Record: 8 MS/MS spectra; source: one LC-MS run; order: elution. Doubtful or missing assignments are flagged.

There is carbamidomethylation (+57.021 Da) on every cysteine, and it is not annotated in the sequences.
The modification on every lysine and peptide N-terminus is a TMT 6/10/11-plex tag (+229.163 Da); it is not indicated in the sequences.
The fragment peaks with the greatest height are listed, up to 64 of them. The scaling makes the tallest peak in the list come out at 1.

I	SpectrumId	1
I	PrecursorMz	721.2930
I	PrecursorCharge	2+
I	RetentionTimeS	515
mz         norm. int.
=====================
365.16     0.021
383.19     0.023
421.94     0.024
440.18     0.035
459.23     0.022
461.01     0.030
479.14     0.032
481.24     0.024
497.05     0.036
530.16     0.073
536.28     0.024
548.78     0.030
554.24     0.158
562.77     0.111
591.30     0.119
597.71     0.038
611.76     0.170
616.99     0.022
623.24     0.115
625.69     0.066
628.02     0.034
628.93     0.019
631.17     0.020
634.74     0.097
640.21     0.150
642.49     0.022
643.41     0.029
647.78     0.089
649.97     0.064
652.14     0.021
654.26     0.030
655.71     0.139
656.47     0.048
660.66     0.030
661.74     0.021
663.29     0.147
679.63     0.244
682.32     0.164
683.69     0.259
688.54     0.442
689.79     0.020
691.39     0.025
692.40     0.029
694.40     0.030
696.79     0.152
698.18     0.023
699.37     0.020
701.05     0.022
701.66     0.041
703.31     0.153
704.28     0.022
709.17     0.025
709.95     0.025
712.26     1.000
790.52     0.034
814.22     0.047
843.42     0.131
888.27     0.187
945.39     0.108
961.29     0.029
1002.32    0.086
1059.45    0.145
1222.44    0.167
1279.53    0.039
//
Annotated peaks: 383.19 -> y4, 440.18 -> y5 +G, 554.24 -> y7 +GG, 814.22 -> y9 +PY, 888.27 -> b6, 945.39 -> b7 +G, 1002.32 -> b8 +G, 1059.45 -> b9 +G, 1222.44 -> b10 +Y, 1279.53 -> b11 +G, 365.16 -> y4-H2O, 479.14 -> y6-H2O, 536.28 -> y7-H2O, 530.16 -> b4-H3PO4, 790.52 -> b6-H3PO4, 961.29 -> b9-H3PO4, 712.26 -> precursor-H2O++
Suggested sequence: SSGS[Phospho]PYGGGYGSG - 0.75; S[Phospho]SGSPYGGGYGSG - 0.20

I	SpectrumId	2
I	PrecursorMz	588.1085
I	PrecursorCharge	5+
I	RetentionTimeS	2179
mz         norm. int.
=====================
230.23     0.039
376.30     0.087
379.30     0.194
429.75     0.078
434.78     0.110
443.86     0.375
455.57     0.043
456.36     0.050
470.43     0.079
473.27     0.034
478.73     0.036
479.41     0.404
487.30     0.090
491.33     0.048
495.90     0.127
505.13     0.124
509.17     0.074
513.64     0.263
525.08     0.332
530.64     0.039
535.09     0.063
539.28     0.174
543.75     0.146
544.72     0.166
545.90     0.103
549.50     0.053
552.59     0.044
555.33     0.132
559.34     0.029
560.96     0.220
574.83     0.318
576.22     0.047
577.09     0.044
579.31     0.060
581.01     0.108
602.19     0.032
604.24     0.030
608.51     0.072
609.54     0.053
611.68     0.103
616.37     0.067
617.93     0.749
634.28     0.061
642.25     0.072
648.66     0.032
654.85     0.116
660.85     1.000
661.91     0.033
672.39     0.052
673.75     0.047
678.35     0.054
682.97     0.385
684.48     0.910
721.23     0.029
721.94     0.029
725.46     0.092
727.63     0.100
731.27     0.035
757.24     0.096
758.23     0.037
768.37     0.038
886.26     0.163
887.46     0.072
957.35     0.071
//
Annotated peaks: 376.30 -> y1 +K, 505.13 -> y2 +E, 634.28 -> y3 +E, 560.96 -> y5++ +KE, 682.97 -> y7++ +ED, 574.83 -> y8+++ +K, 617.93 -> y9+++ +E, 660.85 -> y10+++ +E, 684.48 -> y11+++ +A, 727.63 -> y12+++ +E, 642.25 -> b4, 757.24 -> b5 +D, 379.30 -> b5++, 886.26 -> b6 +E, 443.86 -> b6++, 957.35 -> b7 +A, 479.41 -> b7++, 543.75 -> b8++ +E, 725.46 -> b13+++, 487.30 -> y2-H2O, 509.17 -> b3-H2O, 758.23 -> b5 iso1, 887.46 -> b6 iso1
Suggested sequence: EVS[Dehydrated]DDEAEEKEDKEEEK - 0.70; E[Dehydrated]VSDDEAEEKEDKEEEK - 0.05; EVSD[Dehydrated]DEAEEKEDKEEEK - 0.05

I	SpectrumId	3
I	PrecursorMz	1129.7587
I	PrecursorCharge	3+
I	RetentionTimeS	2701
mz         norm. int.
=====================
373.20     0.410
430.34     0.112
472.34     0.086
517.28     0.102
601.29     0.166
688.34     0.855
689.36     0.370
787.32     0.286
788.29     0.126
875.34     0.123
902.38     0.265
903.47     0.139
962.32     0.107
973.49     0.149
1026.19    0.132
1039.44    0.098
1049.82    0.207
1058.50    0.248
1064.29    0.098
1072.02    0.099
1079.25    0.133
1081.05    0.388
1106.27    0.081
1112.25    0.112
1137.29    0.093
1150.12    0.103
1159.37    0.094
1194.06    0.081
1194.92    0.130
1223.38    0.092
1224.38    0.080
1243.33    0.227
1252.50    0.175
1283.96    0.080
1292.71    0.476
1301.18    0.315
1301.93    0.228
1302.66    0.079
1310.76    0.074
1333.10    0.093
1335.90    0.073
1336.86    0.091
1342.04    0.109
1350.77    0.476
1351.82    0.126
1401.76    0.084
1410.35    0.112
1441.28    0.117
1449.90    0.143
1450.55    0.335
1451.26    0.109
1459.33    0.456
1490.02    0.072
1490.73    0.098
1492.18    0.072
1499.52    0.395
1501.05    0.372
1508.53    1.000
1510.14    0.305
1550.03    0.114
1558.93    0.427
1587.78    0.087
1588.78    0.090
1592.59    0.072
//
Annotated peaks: 373.20 -> y3 +TPR, 472.34 -> y4 +V, 601.29 -> y5 +E, 688.34 -> y6 +S, 787.32 -> y7 +V, 902.38 -> y8 +D, 973.49 -> y9 +A, 1499.52 -> y13, 1039.44 -> y17++, 430.34 -> b2 +VT, 517.28 -> b3 +S, 875.34 -> b7, 962.32 -> b8 +S, 1310.76 -> b12, 1592.59 -> b14 +S[Phospho]D, 1243.33 -> b21++, 1301.18 -> b22++ +D, 1350.77 -> b23++ +V, 1508.53 -> b26++ +SEV, 1558.93 -> b27++ +T, 1335.90 -> y24-NH3++, 1159.37 -> b20-H3PO4++, 1194.92 -> b21-H3PO4++, 1301.93 -> b23-H3PO4++, 1459.33 -> b26-H3PO4++, 689.36 -> y6 iso1, 788.29 -> y7 iso1, 903.47 -> y8 iso1
Suggested sequence: VTSPSSSSSSSSS[Phospho]DS[Phospho]ES[Phospho]DDEADVSEVTPR - 0.20; VTSPSSSSSSSS[Phospho]SDS[Phospho]ES[Phospho]DDEADVSEVTPR - 0.10; VTSPSSSSSSSS[Phospho]S[Phospho]DSES[Phospho]DDEADVSEVTPR - 0.10; VTSPSSSSSS[Phospho]SSSDS[Phospho]ES[Phospho]DDEADVSEVTPR - 0.05

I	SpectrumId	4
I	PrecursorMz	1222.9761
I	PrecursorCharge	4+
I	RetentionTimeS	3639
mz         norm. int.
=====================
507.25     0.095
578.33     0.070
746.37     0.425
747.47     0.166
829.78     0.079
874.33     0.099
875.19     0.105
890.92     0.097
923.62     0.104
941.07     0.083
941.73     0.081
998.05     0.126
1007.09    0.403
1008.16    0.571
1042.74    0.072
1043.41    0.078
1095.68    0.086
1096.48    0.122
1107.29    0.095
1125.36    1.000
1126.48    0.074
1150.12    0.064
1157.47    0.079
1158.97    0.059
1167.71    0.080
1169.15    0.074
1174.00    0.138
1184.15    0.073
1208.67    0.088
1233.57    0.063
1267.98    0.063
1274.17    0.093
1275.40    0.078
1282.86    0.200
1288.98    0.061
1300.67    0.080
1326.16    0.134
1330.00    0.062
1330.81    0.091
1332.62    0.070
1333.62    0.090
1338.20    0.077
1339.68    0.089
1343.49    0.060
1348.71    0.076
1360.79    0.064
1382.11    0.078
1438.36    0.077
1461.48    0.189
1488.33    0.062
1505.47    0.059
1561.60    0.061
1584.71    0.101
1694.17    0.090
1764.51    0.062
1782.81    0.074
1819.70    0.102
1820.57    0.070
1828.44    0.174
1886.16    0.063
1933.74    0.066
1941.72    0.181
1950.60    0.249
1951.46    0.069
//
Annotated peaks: 507.25 -> y2 +MK, 578.33 -> y3 +A, 746.37 -> y5 +PA, 875.19 -> y6 +E, 1694.17 -> y27++, 923.62 -> b11++, 1950.60 -> b28++, 874.33 -> b11-H3PO4++, 1169.15 -> b16-H3PO4++, 1233.57 -> b17-H3PO4++, 1330.81 -> b18-H2O++, 1095.68 -> b14++ or y17-H2O++, 1339.68 -> b18++ or y21-H2O++, 1828.44 -> b26++ or b11-NH3, 747.47 -> y5 iso1
Suggested sequence: KEDS[Phospho]DEEEDDDSEEDEEDDEDEDEDEDEIEPAAMK with an M+2 precursor - 0.65; KEDSDEEEDDDS[Phospho]EEDEEDDEDEDEDEDEIEPAAMK with an M+2 precursor - 0.20

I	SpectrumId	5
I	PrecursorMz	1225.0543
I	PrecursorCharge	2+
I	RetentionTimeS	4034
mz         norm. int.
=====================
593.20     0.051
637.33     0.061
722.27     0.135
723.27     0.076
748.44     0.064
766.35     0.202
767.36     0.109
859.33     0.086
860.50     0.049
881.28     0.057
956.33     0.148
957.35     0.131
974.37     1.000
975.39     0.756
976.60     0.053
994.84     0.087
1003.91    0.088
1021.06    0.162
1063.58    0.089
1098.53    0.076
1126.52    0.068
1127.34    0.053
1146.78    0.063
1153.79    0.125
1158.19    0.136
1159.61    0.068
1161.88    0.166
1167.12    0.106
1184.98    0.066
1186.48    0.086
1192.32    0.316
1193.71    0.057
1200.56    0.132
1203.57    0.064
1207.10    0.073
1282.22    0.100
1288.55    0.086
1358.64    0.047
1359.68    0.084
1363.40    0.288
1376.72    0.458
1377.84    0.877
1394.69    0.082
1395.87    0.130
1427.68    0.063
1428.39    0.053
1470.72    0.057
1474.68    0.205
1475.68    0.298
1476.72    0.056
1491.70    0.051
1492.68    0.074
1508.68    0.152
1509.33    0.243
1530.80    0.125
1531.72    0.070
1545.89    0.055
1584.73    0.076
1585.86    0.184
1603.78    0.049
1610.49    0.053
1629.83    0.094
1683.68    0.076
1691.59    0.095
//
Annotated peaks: 637.33 -> y3 +FNK, 766.35 -> y4 +E, 881.28 -> y5 +D, 1377.84 -> y9, 1474.68 -> y10 +P, 593.20 -> b3 +DTF, 722.27 -> b4 +E, 859.33 -> b5 +H, 974.37 -> b6 +D, 748.44 -> y4-H2O, 1063.58 -> y7-H3PO4, 1192.32 -> y8-H3PO4, 1376.72 -> y10-H3PO4, 1491.70 -> y11-H3PO4, 956.33 -> b6-H2O, 1584.73 -> b12-H3PO4, 723.27 -> b4 iso1, 767.36 -> y4 iso1, 860.50 -> b5 iso1, 975.39 -> b6 iso1
Suggested sequence: DTFEHDPSES[Phospho]IDEFNK with an M+1 precursor - 0.95

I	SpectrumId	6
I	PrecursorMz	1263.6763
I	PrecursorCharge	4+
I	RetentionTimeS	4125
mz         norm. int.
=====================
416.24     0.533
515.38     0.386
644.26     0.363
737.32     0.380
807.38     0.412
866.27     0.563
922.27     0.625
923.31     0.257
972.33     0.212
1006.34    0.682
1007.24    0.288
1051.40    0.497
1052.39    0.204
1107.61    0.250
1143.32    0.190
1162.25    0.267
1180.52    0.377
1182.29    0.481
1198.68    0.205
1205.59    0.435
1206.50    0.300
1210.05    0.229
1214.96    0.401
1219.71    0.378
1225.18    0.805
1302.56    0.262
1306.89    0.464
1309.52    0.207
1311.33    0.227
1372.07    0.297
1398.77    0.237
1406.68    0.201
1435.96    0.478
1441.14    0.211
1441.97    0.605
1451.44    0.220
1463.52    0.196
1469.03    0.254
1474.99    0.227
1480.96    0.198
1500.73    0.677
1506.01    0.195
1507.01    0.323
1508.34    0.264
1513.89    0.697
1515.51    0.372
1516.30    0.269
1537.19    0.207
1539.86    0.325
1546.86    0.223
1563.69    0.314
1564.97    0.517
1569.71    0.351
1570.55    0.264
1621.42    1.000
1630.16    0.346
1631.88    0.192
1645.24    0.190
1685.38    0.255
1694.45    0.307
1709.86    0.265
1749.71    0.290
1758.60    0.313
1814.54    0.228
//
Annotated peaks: 416.24 -> y4, 515.38 -> y5 +V, 644.26 -> y6 +E, 807.38 -> y7 +Y, 922.27 -> y8 +D, 1051.40 -> y9 +E, 1180.52 -> y10 +E, 1309.52 -> y11 +E, 1441.97 -> y23++, 1506.01 -> y24++ +E, 1563.69 -> y25++ +D, 1621.42 -> y26++ +D, 1685.38 -> y27++ +E, 737.32 -> b4, 866.27 -> b5 +E, 1515.51 -> b10, 1006.34 -> b7-H3PO4, 1302.56 -> b9-H3PO4, 972.33 -> b14-H3PO4++, 1306.89 -> b19-H3PO4++, 1435.96 -> b21-H3PO4++, 1500.73 -> b22-H3PO4++, 1564.97 -> b23-H3PO4++, 1694.45 -> b25-H3PO4++, 1758.60 -> b26-H3PO4++, 923.31 -> y8 iso1, 1007.24 -> b7-H3PO4 iso1, 1052.39 -> y9 iso1
Suggested sequence: NYTEES[Phospho]AS[Phospho]EDS[Phospho]EDDES[Phospho]DEEEEEEEEEEEEEDYEVAGLR - 0.75

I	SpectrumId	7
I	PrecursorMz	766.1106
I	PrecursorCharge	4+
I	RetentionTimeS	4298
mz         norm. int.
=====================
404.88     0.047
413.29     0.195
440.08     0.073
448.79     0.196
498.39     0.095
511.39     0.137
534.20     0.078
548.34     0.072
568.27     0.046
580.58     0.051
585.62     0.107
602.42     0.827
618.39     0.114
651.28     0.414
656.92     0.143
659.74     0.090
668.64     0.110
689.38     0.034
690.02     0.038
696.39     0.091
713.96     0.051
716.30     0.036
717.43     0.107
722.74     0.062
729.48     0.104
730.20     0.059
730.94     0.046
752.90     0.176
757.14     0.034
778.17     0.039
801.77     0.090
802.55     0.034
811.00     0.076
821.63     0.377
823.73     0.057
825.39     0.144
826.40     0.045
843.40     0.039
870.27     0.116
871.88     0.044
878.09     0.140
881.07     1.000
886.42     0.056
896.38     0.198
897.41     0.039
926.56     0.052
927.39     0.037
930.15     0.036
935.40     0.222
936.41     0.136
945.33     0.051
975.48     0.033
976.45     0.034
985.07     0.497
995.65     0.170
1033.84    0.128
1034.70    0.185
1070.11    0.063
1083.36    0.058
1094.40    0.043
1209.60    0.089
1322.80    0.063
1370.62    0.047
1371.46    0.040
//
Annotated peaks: 534.20 -> y4, 778.17 -> y6 +ED, 945.33 -> y7 +S[Phospho], 651.28 -> y10++ +SRI, 801.77 -> y13++ +ADD, 870.27 -> y14++ +H, 618.39 -> y15+++ +L, 656.92 -> y16+++ +D, 1033.84 -> y17++ +V, 1083.36 -> y18++ +V, 511.39 -> b3 +PLA, 568.27 -> b4 +G, 696.39 -> b5 +Q, 825.39 -> b6 +E, 413.29 -> b6++, 896.38 -> b7 +A, 448.79 -> b7++, 995.65 -> b8 +V, 498.39 -> b8++, 1209.60 -> b10 +VD, 1322.80 -> b11 +L, 881.07 -> b15++, 602.42 -> y10-H3PO4++, 659.74 -> y11-H3PO4++, 717.43 -> y12-H3PO4++, 752.90 -> y13-H3PO4++, 821.63 -> y14-H3PO4++, 878.09 -> y15-H3PO4++, 935.40 -> y16-H3PO4++, 1070.11 -> y19-H3PO4++, 729.48 -> b19-H3PO4+++, 826.40 -> b6 iso1, 897.41 -> b7 iso1
Suggested sequence: PLAGQEAVVDLHADDSRIS[Phospho]EDETER - 0.90; PLAGQEAVVDLHADDS[Phospho]RISEDETER - 0.05

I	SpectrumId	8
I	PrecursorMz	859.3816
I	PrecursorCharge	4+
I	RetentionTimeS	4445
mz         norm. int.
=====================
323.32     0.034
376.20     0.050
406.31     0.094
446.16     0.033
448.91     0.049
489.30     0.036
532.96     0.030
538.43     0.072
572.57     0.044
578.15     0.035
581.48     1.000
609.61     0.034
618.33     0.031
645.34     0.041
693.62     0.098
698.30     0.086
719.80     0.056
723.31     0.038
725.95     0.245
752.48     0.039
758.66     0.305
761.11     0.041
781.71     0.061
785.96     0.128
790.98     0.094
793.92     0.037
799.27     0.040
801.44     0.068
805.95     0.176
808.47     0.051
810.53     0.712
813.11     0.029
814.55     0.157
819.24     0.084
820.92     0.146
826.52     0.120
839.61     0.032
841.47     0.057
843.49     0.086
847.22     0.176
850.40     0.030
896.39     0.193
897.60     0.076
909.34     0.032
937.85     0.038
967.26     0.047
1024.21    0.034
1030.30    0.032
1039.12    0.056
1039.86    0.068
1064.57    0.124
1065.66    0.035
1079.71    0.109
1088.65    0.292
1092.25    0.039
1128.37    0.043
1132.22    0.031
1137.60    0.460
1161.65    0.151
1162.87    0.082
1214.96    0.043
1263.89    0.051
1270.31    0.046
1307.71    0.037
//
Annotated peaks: 698.30 -> y6, 799.27 -> y7 +T, 896.39 -> y8 +P, 1064.57 -> y10 +PA, 1161.65 -> y11 +P, 581.48 -> y11++, 810.53 -> y21+++, 489.30 -> b3 +SAT, 645.34 -> b4 +R, 323.32 -> b4++, 909.34 -> b6 +PS[Phospho], 1137.60 -> b17++, 847.22 -> b20+++ +PPA, 406.31 -> b6-H3PO4++, 538.43 -> b8-H3PO4++, 1088.65 -> b17-H3PO4++, 725.95 -> b17-H3PO4+++, 814.55 -> b20-H3PO4+++, 758.66 -> b17+++ or b18-H3PO4+++, 790.98 -> b18+++ or b19-H3PO4+++, 1065.66 -> y10 iso1
Suggested sequence: SATRPS[Phospho]PS[Phospho]PERS[Phospho]S[Phospho]TGPEPPAPTPLLAER - 0.50; SATRPS[Phospho]PS[Phospho]PERSS[Phospho]T[Phospho]GPEPPAPTPLLAER - 0.20; SATRPS[Phospho]PS[Phospho]PERS[Phospho]ST[Phospho]GPEPPAPTPLLAER - 0.20

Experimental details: This one is from Homo sapiens. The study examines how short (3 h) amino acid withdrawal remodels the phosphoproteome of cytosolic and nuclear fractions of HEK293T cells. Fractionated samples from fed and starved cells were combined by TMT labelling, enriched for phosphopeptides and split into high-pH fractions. Nuclear/cytosolic fractionation; LysC/trypsin digestion, TMT labelling and pooling, Fe-NTA phosphopeptide enrichment, high-pH reversed-phase fractionation (6 fractions); nanoLC on Accucore150 C18, Orbitrap Fusion Lumos, SPS-MS3 TMT. Recorded for this sample: strain: HEK293T; material: cells; extract: phosphopeptide enrichment (Fe-NTA); fraction: 3. The digestion used trypsin. Fragment spectra were generated by CID and measured on Orbitrap Fusion Lumos. Fragment masses are of low resolution, good to about 0.5 m/z.